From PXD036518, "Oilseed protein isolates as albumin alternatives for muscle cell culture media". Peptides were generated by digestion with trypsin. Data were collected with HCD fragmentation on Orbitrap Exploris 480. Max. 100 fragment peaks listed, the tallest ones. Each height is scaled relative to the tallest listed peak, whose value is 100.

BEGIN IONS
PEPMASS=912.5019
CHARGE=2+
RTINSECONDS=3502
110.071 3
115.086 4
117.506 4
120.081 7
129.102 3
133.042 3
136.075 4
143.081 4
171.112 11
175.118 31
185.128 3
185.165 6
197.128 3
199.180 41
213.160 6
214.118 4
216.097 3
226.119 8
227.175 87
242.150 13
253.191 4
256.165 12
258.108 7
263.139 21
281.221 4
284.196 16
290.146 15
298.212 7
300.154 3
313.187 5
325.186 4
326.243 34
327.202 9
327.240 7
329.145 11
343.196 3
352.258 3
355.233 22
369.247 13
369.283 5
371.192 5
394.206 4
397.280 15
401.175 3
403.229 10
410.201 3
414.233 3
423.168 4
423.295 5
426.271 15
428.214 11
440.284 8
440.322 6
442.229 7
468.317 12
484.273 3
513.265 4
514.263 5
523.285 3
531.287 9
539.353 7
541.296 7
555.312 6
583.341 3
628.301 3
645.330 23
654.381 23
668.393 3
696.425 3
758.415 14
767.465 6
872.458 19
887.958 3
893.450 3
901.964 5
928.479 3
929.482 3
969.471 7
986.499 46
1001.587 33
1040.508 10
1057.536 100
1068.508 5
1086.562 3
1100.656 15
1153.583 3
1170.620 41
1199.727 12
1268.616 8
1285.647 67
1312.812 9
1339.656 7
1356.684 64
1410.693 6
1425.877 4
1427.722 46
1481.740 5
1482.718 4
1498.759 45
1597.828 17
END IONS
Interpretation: ILVAAADIANNLNQLDR [high, 99%]
Calculated mass: 1822.9901 Da
Precursor mass error: -0.5 ppm
Explained intensity: 75%
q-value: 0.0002
Precursor neutral mass: 1822.989 Da
Cleavage: one end was not made by the enzyme
Stretches of unproven order: none
Annotation:
* 1057.536 = y9
* 227.175 = b2
* 1285.647 = y11
* 1356.684 = y12
* 986.499 = y8
* 1427.722 = y13
* 1498.759 = y14
* 199.180 = a2
* 1170.620 = y10
* 326.243 = b3
* 175.118 = y1
* 654.381 = b7
* 645.330 = y5
* 355.233 = internal LVAA
* 872.458 = y7
* 1597.828 = y15
* 284.196 = internal LVA
* 397.280 = b4
* 290.146 = y2
* 758.415 = y6
* 242.150 = internal QL
* 468.317 = b5
* 329.145 = internal AAAD
* 171.112 = internal VA
* 1040.508 = y9-NH3
* 403.229 = y3
* 531.287 = y4
* 1268.616 = y11-NH3
* 1339.656 = y12-NH3
* 969.471 = y8-NH3
* 258.108 = internal AAD
* 539.353 = b6
* 1410.693 = y13-NH3
* 213.160 = internal LV
* 440.322 = a5
* 767.465 = b8
* 185.165 = internal LV-CO
* 313.187 = internal VAAA
* 514.263 = y4-NH3
* 371.192 = internal AADI
* 1481.740 = y14-NH3
* 369.283 = a4
* 214.118 = internal AAA
* 143.081 = internal AA
* 115.086 = internal AA-CO
* 300.154 = internal ADI
* 185.128 = internal IA
* 628.301 = y5-NH3